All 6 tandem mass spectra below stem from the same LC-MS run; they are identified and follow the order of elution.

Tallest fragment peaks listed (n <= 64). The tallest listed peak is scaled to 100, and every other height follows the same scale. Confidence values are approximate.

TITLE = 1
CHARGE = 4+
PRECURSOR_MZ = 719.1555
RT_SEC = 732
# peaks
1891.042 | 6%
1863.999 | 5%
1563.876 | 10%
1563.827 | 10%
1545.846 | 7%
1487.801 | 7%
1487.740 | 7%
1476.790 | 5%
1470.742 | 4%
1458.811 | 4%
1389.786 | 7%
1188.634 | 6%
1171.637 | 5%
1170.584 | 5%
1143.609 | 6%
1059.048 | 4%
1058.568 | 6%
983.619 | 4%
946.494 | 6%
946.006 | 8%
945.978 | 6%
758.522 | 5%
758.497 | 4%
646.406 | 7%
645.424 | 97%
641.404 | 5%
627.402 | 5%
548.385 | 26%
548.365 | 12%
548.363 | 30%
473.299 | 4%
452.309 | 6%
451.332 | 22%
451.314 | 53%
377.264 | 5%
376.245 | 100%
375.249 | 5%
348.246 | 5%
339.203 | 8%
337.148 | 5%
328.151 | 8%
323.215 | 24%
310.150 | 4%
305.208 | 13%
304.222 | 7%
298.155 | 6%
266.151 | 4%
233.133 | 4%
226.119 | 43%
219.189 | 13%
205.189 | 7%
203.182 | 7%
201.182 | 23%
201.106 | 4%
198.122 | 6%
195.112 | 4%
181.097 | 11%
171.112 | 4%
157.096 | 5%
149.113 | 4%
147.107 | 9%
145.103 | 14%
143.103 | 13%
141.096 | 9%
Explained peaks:
376.245  b_1
645.424  y_3
451.314  y_1
226.119  internal PQ
323.215  y_3 2+
548.365  y_2
1563.876  b_14
339.203  internal PQL
328.151  internal PTE
946.006  b_17 2+
1545.846  b_14-H2O
1389.786  b_12
1143.609  y_20-H2O 2+
946.494  y_16-NH3 2+
1891.042  y_16-H2O
198.122  internal PQ-CO
1058.568  b_19 2+
641.404  b_4
758.497  y_4
473.299  b_2
983.619  y_6
1458.811  b_13-H2O
266.151  internal PPA
195.112  internal PP
Sequence: (+304.21)-APPAPARPAGAQSSPTEPQLPPK(+304.21), probable, 90%

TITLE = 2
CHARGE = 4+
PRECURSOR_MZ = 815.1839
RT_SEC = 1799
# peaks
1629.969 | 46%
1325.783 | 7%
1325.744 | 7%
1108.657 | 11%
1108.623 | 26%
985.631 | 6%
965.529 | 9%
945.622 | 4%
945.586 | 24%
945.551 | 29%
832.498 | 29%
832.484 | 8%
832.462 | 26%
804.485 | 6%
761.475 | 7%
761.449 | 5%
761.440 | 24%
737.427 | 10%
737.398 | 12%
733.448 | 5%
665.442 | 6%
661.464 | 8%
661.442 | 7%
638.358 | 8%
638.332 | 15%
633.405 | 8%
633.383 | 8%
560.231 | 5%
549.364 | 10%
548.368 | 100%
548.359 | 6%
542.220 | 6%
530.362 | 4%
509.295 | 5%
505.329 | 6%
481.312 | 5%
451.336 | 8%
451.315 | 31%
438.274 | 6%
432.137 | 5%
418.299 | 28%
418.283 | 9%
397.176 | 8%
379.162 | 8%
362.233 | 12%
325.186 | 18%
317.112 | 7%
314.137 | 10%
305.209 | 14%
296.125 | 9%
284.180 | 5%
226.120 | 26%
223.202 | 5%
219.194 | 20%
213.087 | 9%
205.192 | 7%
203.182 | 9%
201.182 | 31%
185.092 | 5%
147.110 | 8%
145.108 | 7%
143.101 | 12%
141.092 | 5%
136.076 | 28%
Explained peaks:
548.368  y_2
451.315  y_1
945.551  b_6
418.299  b_1
136.076  imm Y
1108.623  b_7
325.186  internal PQV
305.209  tag ion
832.484  b_5
633.383  b_3
661.464  y_3
505.329  b_2
804.485  a_5
985.631  y_6
761.449  b_4
733.448  a_4
530.362  y_2-H2O
Sequence: (+304.21)-ISQQALYPDTTYGVDSGGDPQVIPK(+304.21), probable, 90%

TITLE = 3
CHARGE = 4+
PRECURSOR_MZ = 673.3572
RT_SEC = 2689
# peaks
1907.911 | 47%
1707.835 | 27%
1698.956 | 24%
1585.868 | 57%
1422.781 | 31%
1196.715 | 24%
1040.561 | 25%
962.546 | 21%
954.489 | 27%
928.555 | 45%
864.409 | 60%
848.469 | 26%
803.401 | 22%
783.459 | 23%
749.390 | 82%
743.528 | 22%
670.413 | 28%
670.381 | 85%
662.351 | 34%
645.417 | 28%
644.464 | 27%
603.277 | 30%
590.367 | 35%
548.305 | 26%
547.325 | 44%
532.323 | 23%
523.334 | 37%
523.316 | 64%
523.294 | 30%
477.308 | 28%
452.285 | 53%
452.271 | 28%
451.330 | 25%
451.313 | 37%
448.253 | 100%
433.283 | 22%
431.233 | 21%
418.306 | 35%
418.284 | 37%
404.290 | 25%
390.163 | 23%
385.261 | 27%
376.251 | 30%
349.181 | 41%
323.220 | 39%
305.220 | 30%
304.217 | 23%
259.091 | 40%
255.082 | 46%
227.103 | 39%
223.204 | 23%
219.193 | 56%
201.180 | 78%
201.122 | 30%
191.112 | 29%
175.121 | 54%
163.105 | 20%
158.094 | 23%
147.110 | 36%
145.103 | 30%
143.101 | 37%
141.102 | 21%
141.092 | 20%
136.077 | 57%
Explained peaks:
448.253  y_4
670.381  b_3
749.390  y_7
523.316  b_2
864.409  y_8
136.077  imm Y
1585.868  b_11
175.121  y_1
452.285  b_1
1907.911  y_17
547.325  y_5
349.181  y_3
227.103  internal PE
662.351  y_6
1422.781  b_10
201.122  internal LS
1707.835  y_15
954.489  y_17 2+
1196.715  b_8
1698.956  b_12
158.094  y_1-NH3
783.459  b_4
431.233  y_4-NH3
Sequence: (+304.21)-FAFLSLGRPEYLQDSDVVSSR, confident, 99%

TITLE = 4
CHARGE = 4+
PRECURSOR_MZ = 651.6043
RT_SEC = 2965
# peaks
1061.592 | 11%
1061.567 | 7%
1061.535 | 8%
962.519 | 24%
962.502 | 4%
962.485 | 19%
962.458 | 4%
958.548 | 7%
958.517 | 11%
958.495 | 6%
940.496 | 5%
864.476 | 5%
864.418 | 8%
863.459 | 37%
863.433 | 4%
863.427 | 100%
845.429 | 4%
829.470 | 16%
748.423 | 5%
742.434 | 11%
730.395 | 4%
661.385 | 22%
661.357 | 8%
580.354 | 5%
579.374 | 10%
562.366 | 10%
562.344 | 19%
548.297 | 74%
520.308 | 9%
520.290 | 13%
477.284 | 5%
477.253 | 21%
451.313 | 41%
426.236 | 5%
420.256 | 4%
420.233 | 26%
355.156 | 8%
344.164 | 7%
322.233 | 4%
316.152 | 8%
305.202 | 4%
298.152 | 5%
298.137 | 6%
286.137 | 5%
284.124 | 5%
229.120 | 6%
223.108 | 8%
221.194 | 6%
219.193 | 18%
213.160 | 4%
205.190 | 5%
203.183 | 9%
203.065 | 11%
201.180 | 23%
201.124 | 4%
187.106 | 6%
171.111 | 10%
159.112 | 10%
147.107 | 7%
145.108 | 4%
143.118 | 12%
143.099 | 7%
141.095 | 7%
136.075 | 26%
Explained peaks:
548.297  b_3
451.313  y_1
420.233  b_1
136.075  imm Y
661.385  b_4
477.253  b_2
562.344  y_2-NH3
829.470  y_4
520.290  y_6-H2O 2+
143.118  internal LG-CO
203.065  internal SD
958.517  y_5
742.434  y_3
171.111  internal LG
579.374  y_2
159.112  internal SV-CO
520.308  a_3
1061.567  b_8
187.106  internal SV
286.137  internal GLD
748.423  b_5
940.496  y_5-H2O
730.395  b_5-H2O
962.502  b_7
863.433  b_6
213.160  internal VL
845.429  b_6-H2O
Sequence: (+304.21)-DGALSDVVLGLDSVESYQK(+304.21), confident, 99%

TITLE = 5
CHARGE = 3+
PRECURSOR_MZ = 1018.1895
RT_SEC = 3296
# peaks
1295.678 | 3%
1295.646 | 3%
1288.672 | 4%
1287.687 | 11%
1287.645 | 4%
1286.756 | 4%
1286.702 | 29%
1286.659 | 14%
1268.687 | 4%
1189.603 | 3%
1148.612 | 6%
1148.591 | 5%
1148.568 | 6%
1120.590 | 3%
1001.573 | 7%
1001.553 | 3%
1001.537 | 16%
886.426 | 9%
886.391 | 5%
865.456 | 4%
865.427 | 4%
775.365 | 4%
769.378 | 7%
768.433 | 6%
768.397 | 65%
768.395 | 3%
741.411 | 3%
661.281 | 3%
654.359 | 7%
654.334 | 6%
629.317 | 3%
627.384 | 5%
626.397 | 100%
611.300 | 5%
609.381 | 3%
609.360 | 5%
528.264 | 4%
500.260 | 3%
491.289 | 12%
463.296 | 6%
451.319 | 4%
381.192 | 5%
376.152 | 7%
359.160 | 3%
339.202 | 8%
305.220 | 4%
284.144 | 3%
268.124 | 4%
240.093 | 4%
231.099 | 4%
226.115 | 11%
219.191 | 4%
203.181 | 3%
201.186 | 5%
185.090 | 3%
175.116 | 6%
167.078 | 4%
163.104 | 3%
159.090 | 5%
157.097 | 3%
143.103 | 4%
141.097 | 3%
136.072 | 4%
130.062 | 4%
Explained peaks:
626.397  y_5
768.397  b_3
1001.537  y_8
1286.659  y_11
491.289  b_1
226.115  internal PQ
339.202  internal QIP
654.359  b_2
175.116  y_1
463.296  a_1
381.192  internal PPW
1148.591  b_6
159.090  imm W
865.456  b_4
231.099  internal TE
1268.687  y_11-H2O
185.090  internal PS
609.381  y_5-NH3
1120.590  a_6
1295.646  b_7
661.281  internal PSTPYD
1189.603  y_10
741.411  y_6
157.097  internal PS-CO
Sequence: (+304.21)-WYNPPWFTEQIPSTPYDPQILR, confident, 99%

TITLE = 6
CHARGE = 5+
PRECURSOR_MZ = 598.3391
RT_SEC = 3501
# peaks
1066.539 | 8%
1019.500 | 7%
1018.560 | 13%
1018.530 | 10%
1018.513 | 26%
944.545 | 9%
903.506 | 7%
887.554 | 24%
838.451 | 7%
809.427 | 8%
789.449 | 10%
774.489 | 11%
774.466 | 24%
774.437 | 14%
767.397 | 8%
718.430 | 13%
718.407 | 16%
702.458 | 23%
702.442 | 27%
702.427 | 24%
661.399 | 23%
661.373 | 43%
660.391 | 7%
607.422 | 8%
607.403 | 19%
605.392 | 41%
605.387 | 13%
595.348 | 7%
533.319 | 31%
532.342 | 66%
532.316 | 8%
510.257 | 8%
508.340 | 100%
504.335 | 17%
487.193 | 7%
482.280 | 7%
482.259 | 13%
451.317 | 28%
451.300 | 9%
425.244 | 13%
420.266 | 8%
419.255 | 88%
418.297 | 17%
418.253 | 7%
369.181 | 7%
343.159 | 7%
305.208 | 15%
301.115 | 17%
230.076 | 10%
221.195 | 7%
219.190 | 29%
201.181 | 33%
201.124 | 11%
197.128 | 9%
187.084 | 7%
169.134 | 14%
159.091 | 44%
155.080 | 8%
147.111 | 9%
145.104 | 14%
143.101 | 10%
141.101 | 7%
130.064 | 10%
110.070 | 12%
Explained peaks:
508.340  y_2
419.255  b_1
532.342  b_2
159.091  imm W
451.317  y_1
607.403  y_3
301.115  internal AND
504.335  a_2
718.430  b_3
110.070  imm H
789.449  b_4
1018.530  b_6
343.159  internal NDL
487.193  internal WAND
903.506  b_5
Sequence: (+304.21)-NIWANDLAGSLSTLHALEGIVGK(+304.21), probable, 90%

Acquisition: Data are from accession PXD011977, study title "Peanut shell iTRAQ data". The analysed material came from Arachis hypogaea. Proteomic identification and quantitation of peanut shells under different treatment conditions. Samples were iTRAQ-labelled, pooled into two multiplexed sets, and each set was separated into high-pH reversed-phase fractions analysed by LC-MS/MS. Protease for the digest: trypsin. Tandem mass spectra were obtained on TripleTOF 5600.